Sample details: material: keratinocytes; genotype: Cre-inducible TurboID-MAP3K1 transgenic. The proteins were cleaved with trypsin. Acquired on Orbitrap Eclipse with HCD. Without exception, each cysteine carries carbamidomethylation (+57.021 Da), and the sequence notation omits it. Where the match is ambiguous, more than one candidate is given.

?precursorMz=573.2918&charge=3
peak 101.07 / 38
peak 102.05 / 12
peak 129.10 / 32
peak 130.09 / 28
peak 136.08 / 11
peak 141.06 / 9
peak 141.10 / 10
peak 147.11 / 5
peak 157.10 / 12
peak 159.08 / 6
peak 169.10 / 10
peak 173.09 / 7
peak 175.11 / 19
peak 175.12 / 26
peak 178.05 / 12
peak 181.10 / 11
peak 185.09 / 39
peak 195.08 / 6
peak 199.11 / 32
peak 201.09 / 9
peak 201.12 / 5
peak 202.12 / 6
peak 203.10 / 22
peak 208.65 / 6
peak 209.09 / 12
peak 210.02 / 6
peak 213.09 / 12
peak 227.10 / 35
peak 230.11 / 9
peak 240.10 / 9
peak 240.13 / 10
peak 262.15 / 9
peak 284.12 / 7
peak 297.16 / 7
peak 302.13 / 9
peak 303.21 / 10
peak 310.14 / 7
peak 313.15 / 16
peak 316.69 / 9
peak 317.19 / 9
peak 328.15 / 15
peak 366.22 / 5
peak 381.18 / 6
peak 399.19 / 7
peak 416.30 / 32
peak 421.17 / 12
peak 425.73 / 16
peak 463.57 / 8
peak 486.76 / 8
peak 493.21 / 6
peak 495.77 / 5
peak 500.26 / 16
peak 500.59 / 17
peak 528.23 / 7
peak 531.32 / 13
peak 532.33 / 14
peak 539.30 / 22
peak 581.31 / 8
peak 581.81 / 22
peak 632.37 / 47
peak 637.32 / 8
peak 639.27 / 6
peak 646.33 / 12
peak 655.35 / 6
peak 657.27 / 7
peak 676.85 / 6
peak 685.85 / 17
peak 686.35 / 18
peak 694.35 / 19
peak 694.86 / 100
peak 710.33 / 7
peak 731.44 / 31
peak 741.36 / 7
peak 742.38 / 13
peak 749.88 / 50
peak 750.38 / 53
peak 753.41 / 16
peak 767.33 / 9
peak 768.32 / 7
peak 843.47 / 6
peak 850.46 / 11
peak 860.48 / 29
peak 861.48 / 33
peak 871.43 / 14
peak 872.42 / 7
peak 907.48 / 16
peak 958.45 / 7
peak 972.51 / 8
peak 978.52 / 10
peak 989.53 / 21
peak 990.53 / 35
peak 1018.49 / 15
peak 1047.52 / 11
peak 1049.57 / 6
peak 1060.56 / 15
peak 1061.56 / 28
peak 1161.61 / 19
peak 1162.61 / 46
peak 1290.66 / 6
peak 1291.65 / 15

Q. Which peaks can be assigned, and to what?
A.
- 175.12: y(1)+
- 303.21: y(2)+
- 416.30: y(3)+
- 208.65: y(3)++
- 632.37: y(5)+
- 316.69: y(5)++
- 731.44: y(6)+
- 366.22: y(6)++
- 860.48: y(7)+
- 989.53: y(8)+
- 1060.56: y(9)+
- 1161.61: y(10)+
- 581.31: y(10)++
- 1290.66: y(11)+
- 694.35: y(12)++
- 203.10: b(2)+
- 185.09: b(2)-H2O+
- 313.15: b(3)-H2O+
- 175.11: a(2)+
- 284.12: internal ETA-H2O
- 302.13: internal ETA
- 310.14: internal PET-H2O
- 328.15: internal PET
- 399.19: internal PETA
- 528.23: internal PETAE
- 657.27: internal PETAEE
- 101.07: imm. Q
- 102.05: imm. E

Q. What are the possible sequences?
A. TTQPETAEEVTDLKR
How sure: 0.99

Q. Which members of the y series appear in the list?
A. y1, y2, y3, y5, y6, y7, y8, y9, y10, y11 and y12.

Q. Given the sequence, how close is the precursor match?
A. +0.3 ppm, based on a calculated m/z of 573.2916.

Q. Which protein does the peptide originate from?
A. Shootin-1 (Shtn1, Q8K2Q9), residues 393 to 407.